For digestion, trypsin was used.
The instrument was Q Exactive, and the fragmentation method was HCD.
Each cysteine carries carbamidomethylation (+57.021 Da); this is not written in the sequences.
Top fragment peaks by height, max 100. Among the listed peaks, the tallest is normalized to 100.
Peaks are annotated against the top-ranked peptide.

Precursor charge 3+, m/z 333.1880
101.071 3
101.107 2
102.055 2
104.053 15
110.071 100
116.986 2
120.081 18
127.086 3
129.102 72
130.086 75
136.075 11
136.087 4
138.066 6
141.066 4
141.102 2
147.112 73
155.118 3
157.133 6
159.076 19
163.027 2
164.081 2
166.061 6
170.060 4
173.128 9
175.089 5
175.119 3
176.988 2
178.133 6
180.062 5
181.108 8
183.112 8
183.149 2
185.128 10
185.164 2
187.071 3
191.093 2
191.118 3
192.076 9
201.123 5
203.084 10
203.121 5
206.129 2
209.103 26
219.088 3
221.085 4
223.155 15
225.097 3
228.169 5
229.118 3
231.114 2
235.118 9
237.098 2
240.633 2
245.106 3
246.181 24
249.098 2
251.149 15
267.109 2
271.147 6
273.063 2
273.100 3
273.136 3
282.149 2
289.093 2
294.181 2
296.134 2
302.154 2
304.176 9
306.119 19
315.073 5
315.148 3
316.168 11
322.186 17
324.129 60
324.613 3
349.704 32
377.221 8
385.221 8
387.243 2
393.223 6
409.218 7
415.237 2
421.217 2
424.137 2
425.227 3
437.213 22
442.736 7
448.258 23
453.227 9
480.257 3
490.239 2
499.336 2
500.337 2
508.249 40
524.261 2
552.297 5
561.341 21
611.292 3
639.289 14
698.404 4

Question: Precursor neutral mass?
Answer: 996.542 Da. Working: subtract the proton mass 1.00728 from the m/z, then multiply by 3.

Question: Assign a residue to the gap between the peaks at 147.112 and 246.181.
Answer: The residue mass of valine (V) is 99.068, which matches the gap of 99.069.

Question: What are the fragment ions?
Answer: 147.112 y1 +K, 246.181 y2 +V, 377.221 y3 +M, 448.258 y4 +A, 561.341 y5 +I, 698.404 y6 +H, 349.704 y6²⁺, 385.221 y7²⁺ +A, 442.736 y8²⁺ +D, 229.118 b2 +LD, 437.213 b4 +AH, 129.102 y1-H2O, 130.086 y1-NH3, 228.169 y2-H2O, 201.123 a2, 409.218 a4, 157.133 internal IA-CO, 159.076 internal DA-CO, 175.089 internal AM-CO, 181.108 internal AH-CO, 185.128 internal IA, 187.071 internal DA, 203.084 internal AM, 203.121 internal MV-CO, 209.103 internal AH, 223.155 internal HI-CO, 231.114 internal MV, 251.149 internal HI, 302.154 internal AMV, 316.168 internal IAM, 322.186 internal AHI, 324.129 internal DAH, 393.223 internal AHIA, 415.237 internal IAMV, 453.227 internal HIAM, 101.107 immonium K, 104.053 immonium M, 110.071 immonium H

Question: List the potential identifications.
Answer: LDAHIAMVK (confident)

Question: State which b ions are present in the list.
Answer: b2 and b4.

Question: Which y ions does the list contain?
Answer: y1, y2, y3, y4, y5, y6, y7 and y8.

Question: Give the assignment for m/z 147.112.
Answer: m/z 147.112 corresponds to y1, i.e. the last residue (K), charge 1+.